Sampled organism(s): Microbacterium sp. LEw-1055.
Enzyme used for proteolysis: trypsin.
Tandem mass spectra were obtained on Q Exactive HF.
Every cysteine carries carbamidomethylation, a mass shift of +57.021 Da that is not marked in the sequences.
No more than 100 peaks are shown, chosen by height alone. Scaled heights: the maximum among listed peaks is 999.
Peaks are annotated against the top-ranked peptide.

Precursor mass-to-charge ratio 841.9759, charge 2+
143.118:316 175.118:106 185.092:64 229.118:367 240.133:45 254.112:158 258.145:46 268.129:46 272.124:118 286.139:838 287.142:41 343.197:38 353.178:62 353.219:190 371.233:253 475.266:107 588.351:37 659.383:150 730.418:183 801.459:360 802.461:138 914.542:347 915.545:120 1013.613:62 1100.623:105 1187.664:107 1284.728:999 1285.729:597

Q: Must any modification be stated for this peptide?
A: Negative.

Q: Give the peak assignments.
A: y13 (1284.728) | b3 (286.139) | y13 13C (1285.729) | b2 (229.118) | y8 (801.459) | y9 (914.542) | y7 (730.418) | int. PSS-H2O (254.112) | y6 (659.383) | y8 13C (802.461) | y9 13C (915.545) | int. PSS (272.124) | y4 (475.266) | y12 (1187.664) | y1 (175.118) | y11 (1100.623) | int. PS (185.092) | y10 (1013.613) | b3-H2O (268.129) | a3 (258.145) | b3 13C (287.142) | int. LTQ (343.197) | y5 (588.351)

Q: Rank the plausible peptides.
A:
1) LDGIPSSVLAAALTQAR [99%]

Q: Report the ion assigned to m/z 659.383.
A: Peak m/z 659.383 -> y6: the last 6 residues (ALTQAR), charge 1+.

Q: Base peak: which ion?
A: m/z 1284.728 is y13: the last 13 residues (PSSVLAAALTQAR), charge 1+.

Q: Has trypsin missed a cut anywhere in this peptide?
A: Zero.

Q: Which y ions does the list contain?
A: y1, y4, y5, y6, y7, y8, y9, y10, y11, y12 and y13.